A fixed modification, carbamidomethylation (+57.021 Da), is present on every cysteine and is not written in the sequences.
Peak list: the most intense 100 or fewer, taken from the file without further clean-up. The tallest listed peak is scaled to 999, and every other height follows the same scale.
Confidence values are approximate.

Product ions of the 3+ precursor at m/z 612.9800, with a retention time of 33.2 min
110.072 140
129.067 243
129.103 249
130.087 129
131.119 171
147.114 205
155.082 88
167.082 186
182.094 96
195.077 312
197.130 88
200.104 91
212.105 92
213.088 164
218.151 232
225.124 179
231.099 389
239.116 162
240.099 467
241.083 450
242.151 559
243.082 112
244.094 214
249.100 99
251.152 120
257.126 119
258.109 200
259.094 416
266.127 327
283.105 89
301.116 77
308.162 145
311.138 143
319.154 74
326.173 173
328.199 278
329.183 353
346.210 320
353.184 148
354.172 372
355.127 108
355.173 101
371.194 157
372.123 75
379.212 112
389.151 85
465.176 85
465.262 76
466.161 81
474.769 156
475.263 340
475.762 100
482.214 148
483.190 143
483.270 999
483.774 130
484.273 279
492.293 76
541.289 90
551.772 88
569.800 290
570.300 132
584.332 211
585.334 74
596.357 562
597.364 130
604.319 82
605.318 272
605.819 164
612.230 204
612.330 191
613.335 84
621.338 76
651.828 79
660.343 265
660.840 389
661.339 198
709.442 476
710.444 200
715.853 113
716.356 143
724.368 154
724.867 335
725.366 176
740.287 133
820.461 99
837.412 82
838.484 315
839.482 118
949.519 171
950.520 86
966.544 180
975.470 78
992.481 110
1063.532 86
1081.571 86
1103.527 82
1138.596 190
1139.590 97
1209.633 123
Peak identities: 483.270 -> y4, 596.357 -> y5, 242.151 -> internal-LQ, 709.442 -> y6, 240.099 -> internal-QE-H2O, 241.083 -> b2-H2O, 259.094 -> b2, 231.099 -> a2, 660.840 -> y12-NH3²⁺, 354.172 -> b3-H2O, 329.183 -> y3-NH3, 475.263 -> y8-NH3²⁺, 724.867 -> y13-NH3²⁺, 266.127 -> internal-HQ, 346.210 -> y3, 838.484 -> y7, 569.800 -> y10²⁺, 484.273 -> y4 M+1, 328.199 -> y3-H2O, 605.318 -> y11²⁺, 660.343 -> y12-H2O²⁺, 129.103 -> y1-H2O, 129.067 -> internal-AG, 218.151 -> y2, 244.094 -> internal-DQ, 147.114 -> y1, 258.109 -> internal-QE, 710.444 -> y6 M+1, 661.339 -> y12-NH3²⁺ M+1, 1138.596 -> y10, 966.544 -> y8, 725.366 -> y13-NH3²⁺ M+1, 949.519 -> y8-NH3, 605.819 -> y11²⁺ M+1, 371.194 -> internal-ELQ, 474.769 -> y8-H2O²⁺, 724.368 -> y13-H2O²⁺, 353.184 -> internal-ELQ-H2O, 110.072 -> Imm-H, 570.300 -> y10²⁺ M+1, 597.364 -> y5 M+1, 130.087 -> y1-NH3, 1209.633 -> y11, 251.152 -> internal-LH, 257.126 -> internal-QQ, 839.482 -> y7 M+1, 379.212 -> internal-LHQ, 355.173 -> b3-H2O M+1, 475.762 -> y8-NH3²⁺ M+1, 1139.590 -> y10 M+1, 200.104 -> internal-QA, 541.289 -> y9²⁺, 1081.571 -> y9, 950.520 -> y8-NH3 M+1, 301.116 -> internal-GDQ, 492.293 -> internal-LLHQ, 465.262 -> y4-H2O
Top hit: EELQQAGDQELLHQAK - very high
Mods: none; Formula: C77H125N23O29; Theoretical neutral mass: 1835.9014 Da; Precursor error: +9.1 ppm; Explained intensity: 72%; Taxon: Homo sapiens

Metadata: Organism: Homo sapiens. Dissociation method: HCD.